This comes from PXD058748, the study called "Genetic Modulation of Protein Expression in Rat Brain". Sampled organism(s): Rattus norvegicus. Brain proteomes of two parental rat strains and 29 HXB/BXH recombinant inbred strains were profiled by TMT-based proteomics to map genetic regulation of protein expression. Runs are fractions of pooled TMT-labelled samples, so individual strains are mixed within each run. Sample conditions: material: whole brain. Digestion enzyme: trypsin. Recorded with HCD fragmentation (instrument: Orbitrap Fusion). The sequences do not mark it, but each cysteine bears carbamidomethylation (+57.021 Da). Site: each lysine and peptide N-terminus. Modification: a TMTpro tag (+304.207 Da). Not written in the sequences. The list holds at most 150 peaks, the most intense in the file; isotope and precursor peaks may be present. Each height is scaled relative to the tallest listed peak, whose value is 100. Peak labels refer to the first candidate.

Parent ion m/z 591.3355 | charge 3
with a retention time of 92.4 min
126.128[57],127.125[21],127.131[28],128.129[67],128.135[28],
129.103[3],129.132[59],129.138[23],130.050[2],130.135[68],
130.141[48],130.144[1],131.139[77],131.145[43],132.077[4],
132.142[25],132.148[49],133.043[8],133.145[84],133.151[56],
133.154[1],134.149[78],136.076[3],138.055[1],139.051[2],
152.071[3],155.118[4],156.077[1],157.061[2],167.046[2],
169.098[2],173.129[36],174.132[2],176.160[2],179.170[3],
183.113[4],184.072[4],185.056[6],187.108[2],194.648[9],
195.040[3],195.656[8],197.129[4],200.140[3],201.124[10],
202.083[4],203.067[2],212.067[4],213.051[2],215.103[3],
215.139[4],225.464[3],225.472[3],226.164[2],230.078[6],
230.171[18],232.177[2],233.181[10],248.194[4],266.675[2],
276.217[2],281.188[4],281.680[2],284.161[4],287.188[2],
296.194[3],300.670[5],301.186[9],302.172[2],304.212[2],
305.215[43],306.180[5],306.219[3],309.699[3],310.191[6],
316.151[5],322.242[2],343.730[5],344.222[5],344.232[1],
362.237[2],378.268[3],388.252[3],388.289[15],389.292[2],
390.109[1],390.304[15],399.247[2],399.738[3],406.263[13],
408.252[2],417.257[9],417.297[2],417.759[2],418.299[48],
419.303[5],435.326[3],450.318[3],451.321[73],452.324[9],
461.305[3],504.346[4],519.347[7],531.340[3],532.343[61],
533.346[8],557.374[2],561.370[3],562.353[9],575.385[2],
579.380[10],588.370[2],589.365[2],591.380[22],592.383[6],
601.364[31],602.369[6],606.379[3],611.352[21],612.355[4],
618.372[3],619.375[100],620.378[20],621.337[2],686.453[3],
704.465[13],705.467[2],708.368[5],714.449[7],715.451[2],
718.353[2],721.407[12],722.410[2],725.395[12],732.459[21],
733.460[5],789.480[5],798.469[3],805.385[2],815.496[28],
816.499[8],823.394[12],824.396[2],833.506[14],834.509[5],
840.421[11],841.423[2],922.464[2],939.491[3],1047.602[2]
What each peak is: 126.128 (tag reporter); 127.125 (tag reporter); 127.131 (tag reporter); 128.129 (tag reporter); 128.135 (tag reporter); 129.132 (tag reporter); 129.138 (tag reporter); 130.135 (tag reporter); 130.141 (tag reporter); 130.144 (tag reporter); 131.139 (tag reporter); 131.145 (tag reporter); 132.142 (tag reporter); 132.148 (tag reporter); 133.043 (imm. C(cam)); 133.145 (tag reporter); 133.151 (tag reporter); 133.154 (tag reporter); 134.149 (tag reporter); 173.129 (int SI-CO); 174.132 (int SI-CO iso1); 183.113 (int SI-H2O); 184.072 (int NS-H2O); 187.108 (int VD-CO); 197.129 (int IT-H2O); 201.124 (int SI); 202.083 (int NS); 215.103 (int VD); 215.139 (int IT); 226.164 (y1++); 230.078 (int DN); 284.161 (int SIT-H2O); 302.172 (int SIT); 305.215 (tag ion); 306.180 (y2++); 306.219 (tag ion iso1); 316.151 (int TVD); 390.109 (int DNC); 390.304 (a1); 418.299 (b1); 419.303 (b1 iso1); 451.321 (y1); 452.324 (y1 iso1); 504.346 (a2); 532.343 (b2); 533.346 (b2 iso1); 601.364 (b3-H2O); 602.369 (b3-H2O iso1); 611.352 (y2); 612.355 (y2 iso1); 619.375 (b3); 620.378 (b3 iso1); 704.465 (a4); 705.467 (a4 iso1); 708.368 (y3-NH3); 714.449 (b4-H2O); 715.451 (b4-H2O iso1); 725.395 (y3); 732.459 (b4); 733.460 (b4 iso1); 815.496 (b5-H2O); 816.499 (b5-H2O iso1); 823.394 (y4-NH3); 824.396 (y4-NH3 iso1); 833.506 (b5); 834.509 (b5 iso1); 840.421 (y4); 841.423 (y4 iso1); 922.464 (y5-NH3); 939.491 (y5); 1047.602 (b7)
Putative peptide: INSITVDNCK
Probability correct: 99%
Modified residues: only the fixed ones | Explained intensity: 82% | Bond coverage: 9 of 9 | Species: Rattus norvegicus